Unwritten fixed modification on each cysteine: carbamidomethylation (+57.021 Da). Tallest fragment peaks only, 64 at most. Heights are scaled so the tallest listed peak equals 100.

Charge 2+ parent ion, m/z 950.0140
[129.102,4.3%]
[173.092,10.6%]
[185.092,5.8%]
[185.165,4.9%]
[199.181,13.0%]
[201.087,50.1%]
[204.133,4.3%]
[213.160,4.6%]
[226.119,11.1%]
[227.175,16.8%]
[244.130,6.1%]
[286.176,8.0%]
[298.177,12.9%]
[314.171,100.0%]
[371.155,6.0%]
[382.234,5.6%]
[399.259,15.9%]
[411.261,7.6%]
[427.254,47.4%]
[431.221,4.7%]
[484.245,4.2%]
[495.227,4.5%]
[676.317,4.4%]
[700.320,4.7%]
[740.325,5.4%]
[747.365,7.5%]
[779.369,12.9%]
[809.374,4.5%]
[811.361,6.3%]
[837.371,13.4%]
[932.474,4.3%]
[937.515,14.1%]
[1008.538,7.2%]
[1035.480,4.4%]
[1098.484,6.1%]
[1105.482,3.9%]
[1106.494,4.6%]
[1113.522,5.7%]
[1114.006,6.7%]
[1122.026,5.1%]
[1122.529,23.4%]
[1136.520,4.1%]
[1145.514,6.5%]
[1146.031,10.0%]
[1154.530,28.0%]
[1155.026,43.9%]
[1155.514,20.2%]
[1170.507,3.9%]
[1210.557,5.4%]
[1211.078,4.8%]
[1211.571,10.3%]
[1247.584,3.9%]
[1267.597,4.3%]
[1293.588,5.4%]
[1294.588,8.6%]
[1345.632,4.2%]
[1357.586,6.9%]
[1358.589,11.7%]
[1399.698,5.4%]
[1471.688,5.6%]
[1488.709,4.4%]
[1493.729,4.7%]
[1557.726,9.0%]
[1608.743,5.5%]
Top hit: LVSSIYEVAPGVLTEHGK (confidence 0.90)
Mods: none
Formula: C86H139N21O27
Theoretical neutral mass: 1898.0149 Da
Bond coverage: 5 of 17
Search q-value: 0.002
Annotation:
  129.102 y1-H2O
  185.165 a2
  204.133 y2
  213.160 b2
  937.515 y9
  1008.538 y10
  1399.698 y13
Probable second peptide in the scan: AEIIIPASDLSEHISTAGTEASGTSNM[+15.9949]K, charge 3, m/z 949.46; its peaks: b2 201.087, b3 314.171, b4 427.254, y7 740.325, y8 811.361, y14 1357.586

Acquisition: The digest was prepared with trypsin. Fragmentation type: HCD.